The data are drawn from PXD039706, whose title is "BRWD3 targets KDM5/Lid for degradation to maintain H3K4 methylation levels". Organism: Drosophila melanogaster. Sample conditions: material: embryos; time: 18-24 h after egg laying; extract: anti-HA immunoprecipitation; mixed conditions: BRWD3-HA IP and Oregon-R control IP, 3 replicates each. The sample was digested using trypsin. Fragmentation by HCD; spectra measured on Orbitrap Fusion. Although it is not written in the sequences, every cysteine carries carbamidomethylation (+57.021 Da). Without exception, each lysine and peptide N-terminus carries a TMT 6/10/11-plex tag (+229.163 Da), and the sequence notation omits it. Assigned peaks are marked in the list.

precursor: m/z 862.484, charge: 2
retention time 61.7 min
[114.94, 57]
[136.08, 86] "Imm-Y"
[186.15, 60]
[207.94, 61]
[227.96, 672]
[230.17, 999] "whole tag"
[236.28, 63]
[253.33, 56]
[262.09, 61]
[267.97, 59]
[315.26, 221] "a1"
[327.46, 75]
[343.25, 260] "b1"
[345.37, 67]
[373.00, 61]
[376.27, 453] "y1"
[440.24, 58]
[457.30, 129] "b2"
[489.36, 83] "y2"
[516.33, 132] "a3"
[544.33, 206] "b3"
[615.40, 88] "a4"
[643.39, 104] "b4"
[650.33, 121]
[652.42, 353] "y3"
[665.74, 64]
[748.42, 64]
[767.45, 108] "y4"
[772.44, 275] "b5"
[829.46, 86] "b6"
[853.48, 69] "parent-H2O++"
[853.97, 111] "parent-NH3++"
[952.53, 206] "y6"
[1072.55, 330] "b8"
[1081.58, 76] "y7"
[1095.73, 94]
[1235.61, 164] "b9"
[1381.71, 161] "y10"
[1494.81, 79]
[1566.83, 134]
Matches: {"INSVEGQDYLK": 0.99}
Chemical formula: C71[13C]8H128N16[15N]2O24
Calculated monoisotopic mass: 1722.9558 Da
Cleavages seen: 10 of 10
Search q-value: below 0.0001
Protein match: RNA-splicing ligase RtcB homolog (RtcB, Q9VIW7)
Protein positions: 299-309
Taxon: Drosophila melanogaster
Precursor neutral mass: 1722.953 Da
Stretches of unproven order: none